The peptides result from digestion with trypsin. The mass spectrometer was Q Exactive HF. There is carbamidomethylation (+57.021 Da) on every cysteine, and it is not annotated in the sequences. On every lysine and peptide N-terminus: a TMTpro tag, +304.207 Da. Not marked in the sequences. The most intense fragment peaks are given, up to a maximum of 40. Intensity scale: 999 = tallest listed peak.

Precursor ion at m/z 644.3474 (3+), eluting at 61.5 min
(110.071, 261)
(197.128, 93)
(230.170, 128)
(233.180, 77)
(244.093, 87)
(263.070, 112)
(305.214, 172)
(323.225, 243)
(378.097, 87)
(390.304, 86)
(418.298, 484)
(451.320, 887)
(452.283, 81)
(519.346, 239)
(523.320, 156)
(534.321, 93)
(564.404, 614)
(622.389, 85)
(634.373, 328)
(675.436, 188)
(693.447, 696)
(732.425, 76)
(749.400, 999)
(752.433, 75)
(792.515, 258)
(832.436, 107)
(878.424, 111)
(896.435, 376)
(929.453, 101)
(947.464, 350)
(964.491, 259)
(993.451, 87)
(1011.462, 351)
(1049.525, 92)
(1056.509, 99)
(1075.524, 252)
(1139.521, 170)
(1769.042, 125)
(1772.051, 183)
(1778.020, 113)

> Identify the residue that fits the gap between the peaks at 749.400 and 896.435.
Gap: 147.035 | Match: methionine (M) with oxidation | Residue mass: 147.035

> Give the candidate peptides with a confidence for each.
ITDDM[Oxidation]DQVELK
Estimated confidence: 99%

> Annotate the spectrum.
244.093 -> int(DQ), 263.070 -> int(DM[Oxidation]), 305.214 -> tag ion, 378.097 -> int(DDM[Oxidation]), 390.304 -> a_1, 418.298 -> b_1, 451.320 -> y_1, 519.346 -> b_2, 564.404 -> y_2, 634.373 -> b_3, 675.436 -> y_3-H2O, 693.447 -> y_3, 749.400 -> b_4, 792.515 -> y_4, 832.436 -> b_5-CH4SO, 878.424 -> b_5-H2O, 896.435 -> b_5, 947.464 -> b_6-CH4SO, 993.451 -> b_6-H2O, 1011.462 -> b_6, 1075.524 -> b_7-CH4SO, 1139.521 -> b_7

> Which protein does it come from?
DnaJ (Hsp40) homolog, subfamily A, member 4 (Dnaja4, Q4QR73), residues 513 to 523.

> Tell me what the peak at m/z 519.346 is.
At m/z 519.346: b_2, corresponding to the first 2 residues (IT), charge 1+.

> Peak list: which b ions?
b1, b2, b3, b4, b5, b6 and b7.

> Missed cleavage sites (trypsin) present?
None present.